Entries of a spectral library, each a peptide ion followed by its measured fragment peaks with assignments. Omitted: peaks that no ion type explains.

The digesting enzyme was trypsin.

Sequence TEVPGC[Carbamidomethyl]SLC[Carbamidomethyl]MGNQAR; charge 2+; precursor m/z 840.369
133.043 [0.032] [immonium C(cam)]
155.082 [0.077] [int(PG)]
175.119 [0.085] [y1]
203.103 [0.243] [a2]
231.097 [1.000] [b2]
246.156 [0.032] [y2]
254.150 [0.023] [int(VPG)]
315.112 [0.145] [int(PGC[Carbamidomethyl])]
330.165 [0.076] [b3]
374.217 [0.026] [y3]
402.141 [0.026] [int(PGC[Carbamidomethyl]S)]
515.226 [0.026] [int(PGC[Carbamidomethyl]SL)]
545.276 [0.189] [y5]
675.260 [0.028] [int(PGC[Carbamidomethyl]SLC[Carbamidomethyl])]
675.789 [0.111] [y12²⁺]
676.318 [0.202] [y6]
836.349 [0.387] [y7]
949.432 [0.193] [y8]
1036.466 [0.252] [y9]
1196.490 [0.071] [y10]
1253.523 [0.239] [y11]
1333.545 [0.027] [y12-NH3]
1350.571 [0.706] [y12]
Confidence: 99%